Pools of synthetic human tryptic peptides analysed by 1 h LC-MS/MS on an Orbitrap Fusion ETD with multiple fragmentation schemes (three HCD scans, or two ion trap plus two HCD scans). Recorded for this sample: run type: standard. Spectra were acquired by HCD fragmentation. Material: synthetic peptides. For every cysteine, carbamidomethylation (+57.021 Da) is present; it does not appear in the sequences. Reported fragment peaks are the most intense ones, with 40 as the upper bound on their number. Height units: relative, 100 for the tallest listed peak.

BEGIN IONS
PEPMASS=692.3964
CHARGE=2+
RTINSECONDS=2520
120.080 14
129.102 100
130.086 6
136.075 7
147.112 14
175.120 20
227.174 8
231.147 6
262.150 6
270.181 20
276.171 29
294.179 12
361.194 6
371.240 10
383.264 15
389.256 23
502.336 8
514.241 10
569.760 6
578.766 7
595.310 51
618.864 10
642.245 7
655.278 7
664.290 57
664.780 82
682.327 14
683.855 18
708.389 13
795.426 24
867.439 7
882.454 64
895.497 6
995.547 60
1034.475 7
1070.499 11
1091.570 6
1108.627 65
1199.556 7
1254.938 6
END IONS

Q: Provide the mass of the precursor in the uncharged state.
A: Using (m/z − 1.00728) × 2, the mass is 1382.778 Da.

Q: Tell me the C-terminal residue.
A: Arginine, R.

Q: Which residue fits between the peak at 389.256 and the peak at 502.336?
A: Spacing 113.080 -> leucine or isoleucine (L/I), residue mass 113.084.

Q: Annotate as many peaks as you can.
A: 175.12 y1 +R | 361.19 y2 +W | 595.31 y4 +PH | 708.39 y5 +L | 795.43 y6 +S | 882.45 y7 +S | 995.55 y8 +L | 1108.63 y9 +L | 618.86 y10^2+ +K | 276.17 b2 +FK | 389.26 b3 +L | 502.34 b4 +L | 371.24 b3-H2O | 227.17 int LL | 120.08 imm. F

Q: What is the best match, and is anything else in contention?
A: FKLLSSLPHWR
Match probability: 0.99

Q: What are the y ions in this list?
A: y1, y2, y4, y5, y6, y7, y8, y9 and y10.

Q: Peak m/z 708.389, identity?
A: m/z 708.389 corresponds to y5, i.e. the last 5 residues (LPHWR), charge 1+.

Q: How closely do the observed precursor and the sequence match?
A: Referenced to the computed m/z of 692.3984, the error is -2.9 ppm.